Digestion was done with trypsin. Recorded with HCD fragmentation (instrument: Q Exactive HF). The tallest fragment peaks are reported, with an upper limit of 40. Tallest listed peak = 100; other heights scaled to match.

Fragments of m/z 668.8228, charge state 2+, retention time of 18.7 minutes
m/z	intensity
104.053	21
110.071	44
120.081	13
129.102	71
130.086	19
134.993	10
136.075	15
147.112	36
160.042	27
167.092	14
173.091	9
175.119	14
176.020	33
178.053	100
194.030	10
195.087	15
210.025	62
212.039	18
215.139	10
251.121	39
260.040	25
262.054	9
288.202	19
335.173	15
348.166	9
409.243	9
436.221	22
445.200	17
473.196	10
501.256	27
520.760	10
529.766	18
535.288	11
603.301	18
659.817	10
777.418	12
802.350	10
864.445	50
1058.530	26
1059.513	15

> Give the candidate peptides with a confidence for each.
* MFGHSEIVTGMK (99%)

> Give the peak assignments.
ion	m/z
y1	147.112
y3	335.173
y4	436.221
y5	535.288
y7	777.418
y8	864.445
y9^2+	501.256
y10	1058.530
y10^2+	529.766
y11^2+	603.301
b4	473.196
b7	802.350
y1-H2O	129.102
y1-NH3	130.086
y10-H2O^2+	520.760
a2	251.121
a4	445.200
parent-H2O^2+	659.817
internal GH-CO	167.092
internal GH	195.087
imm. M	104.053
imm. H	110.071
imm. F	120.081